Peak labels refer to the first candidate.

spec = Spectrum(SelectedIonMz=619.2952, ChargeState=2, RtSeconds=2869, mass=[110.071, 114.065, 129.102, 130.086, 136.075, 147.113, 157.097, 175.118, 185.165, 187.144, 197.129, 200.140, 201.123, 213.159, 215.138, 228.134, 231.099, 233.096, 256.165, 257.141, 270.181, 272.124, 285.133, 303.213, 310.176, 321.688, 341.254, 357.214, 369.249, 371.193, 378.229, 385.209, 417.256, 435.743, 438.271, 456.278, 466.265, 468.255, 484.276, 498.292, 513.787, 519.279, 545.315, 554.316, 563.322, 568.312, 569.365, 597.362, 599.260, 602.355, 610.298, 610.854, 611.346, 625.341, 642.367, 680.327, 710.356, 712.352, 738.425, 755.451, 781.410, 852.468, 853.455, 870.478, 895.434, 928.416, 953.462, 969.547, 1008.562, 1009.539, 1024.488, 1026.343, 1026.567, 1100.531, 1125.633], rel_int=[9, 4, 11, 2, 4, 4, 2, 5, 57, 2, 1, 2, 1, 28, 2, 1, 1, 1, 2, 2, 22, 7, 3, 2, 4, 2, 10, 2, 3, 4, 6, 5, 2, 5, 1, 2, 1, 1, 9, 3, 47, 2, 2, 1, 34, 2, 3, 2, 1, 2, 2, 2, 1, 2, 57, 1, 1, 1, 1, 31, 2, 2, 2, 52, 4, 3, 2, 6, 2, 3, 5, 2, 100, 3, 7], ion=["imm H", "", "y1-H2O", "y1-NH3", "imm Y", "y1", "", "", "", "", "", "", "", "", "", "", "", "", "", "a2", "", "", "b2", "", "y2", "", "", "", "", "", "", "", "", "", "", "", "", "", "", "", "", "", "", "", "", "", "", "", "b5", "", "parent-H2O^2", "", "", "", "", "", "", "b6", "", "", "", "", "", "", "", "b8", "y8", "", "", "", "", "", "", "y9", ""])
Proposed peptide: HFDQALTDYK (90%)
Mods: none
Calculated mass: 1236.5775 Da
Intensity explained: 8%
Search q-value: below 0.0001
Neutral mass: 1236.576 Da
Another precursor seems to contribute: IVGVDLPQNKR (2+, m/z 619.86): y1 175.118, b2 213.159, b3 270.181, y2 303.213, b4 369.249, y3 417.256, b5 484.276, y4 545.315, b6 597.362, y5 642.367, y6 755.451, y7 870.478, y8 969.547, y9 1026.567, y10 1125.633

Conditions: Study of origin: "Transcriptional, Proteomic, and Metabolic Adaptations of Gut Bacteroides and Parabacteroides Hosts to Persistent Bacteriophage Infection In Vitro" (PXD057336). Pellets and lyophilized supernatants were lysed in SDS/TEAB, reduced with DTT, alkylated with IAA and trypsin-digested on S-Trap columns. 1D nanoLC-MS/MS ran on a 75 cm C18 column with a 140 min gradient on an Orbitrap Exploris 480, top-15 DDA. Cleaved with trypsin. Peptides were fragmented with HCD and the spectra were recorded on Orbitrap Exploris 480.